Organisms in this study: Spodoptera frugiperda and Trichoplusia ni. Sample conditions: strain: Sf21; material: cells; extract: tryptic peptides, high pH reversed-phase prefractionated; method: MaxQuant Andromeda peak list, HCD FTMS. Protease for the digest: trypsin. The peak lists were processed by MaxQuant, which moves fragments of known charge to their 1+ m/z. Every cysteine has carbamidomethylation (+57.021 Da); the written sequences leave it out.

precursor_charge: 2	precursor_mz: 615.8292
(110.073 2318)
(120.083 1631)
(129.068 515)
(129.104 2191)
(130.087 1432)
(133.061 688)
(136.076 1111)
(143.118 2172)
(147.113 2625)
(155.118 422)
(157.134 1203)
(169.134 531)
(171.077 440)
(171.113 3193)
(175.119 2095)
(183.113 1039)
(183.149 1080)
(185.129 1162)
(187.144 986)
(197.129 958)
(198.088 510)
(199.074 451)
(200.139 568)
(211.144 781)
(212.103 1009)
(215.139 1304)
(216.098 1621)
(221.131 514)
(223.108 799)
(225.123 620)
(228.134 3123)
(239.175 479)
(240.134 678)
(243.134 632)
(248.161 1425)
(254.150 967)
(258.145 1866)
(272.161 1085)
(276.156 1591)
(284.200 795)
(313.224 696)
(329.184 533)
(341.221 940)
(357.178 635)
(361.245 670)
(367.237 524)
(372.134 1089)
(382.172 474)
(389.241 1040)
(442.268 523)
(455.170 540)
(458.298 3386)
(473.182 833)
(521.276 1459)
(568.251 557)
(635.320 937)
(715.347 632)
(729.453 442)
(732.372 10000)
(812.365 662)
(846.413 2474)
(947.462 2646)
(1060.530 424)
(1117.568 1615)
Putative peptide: IGLTNPNCTLK
Estimated confidence: 0.99
Formula: C52H91N15O17S
Monoisotopic mass: 1229.6438 Da
Mass error: +0.0 ppm
Explained intensity: 43%
Order taken from the database: T9-L10
Assigned peaks: y1 (147.113); y3 (361.245); y4 (521.276); y5 (635.320); y6 (732.372); y7 (846.413); y8 (947.462); y10 (1117.568); b2 (171.113); b3 (284.200); y1-NH3 (130.087); y6-NH3 (715.347); b4-H2O (367.237); a2 (143.118); GLT-H2O internal (254.150); GLT internal (272.161); LTN internal (329.184); PNC internal (372.134); PNCT internal (473.182)